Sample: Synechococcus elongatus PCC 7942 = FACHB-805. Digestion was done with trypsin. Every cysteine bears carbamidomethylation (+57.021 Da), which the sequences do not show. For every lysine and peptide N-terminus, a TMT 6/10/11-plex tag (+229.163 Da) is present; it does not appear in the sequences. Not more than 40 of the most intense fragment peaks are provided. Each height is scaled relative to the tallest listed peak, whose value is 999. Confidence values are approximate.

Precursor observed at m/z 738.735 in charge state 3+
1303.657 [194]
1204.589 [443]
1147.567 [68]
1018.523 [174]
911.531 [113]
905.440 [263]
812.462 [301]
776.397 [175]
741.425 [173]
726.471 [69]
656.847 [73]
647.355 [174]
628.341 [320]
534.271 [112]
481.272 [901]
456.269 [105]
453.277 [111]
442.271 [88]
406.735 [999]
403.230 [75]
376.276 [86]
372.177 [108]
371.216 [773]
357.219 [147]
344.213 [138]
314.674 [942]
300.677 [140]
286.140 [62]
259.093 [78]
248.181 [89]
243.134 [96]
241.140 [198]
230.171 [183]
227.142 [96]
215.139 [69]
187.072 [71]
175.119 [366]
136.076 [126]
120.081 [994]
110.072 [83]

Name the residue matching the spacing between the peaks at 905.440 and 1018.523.
Here the gap is 113.083, a match for leucine or isoleucine (L/I) with its residue mass of 113.084.

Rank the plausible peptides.
NHFLAVVGEIEELMVER, 99%

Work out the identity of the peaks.
406.735 is b(5)^2 | 120.081 is immonium F | 314.674 is b(3)^2 | 481.272 is b(2) | 371.216 is b(4)^2 | 1204.589 is y(10) | 175.119 is y(1) | 628.341 is b(3) | 812.462 is b(5) | 905.440 is y(7) | 241.140 is b(2)^2 | 1303.657 is y(11) | 230.171 is intact tag | 776.397 is y(6) | 1018.523 is y(8) | 647.355 is y(5) | 741.425 is b(4) | 344.213 is b(1) | 911.531 is b(6) | 534.271 is y(4) | 453.277 is a(2) | 372.177 is internal-EIE | 456.269 is b(6)^2 | 243.134 is internal-EI | 110.072 is immonium H | 259.093 is internal-EE | 403.230 is y(3) | 187.072 is internal-GE | 215.139 is internal-EI-CO | 1147.567 is y(9) | 286.140 is internal-VGE

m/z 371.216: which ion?
m/z 371.216, ion b(4)^2, the first 4 residues (NHFL), charge 2+.

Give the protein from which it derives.
peptidylprolyl isomerase (Q54759), residues 155 to 171; the same sequence is also encoded elsewhere (other genes: 1).

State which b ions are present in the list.
b1, b2, b3, b4, b5 and b6.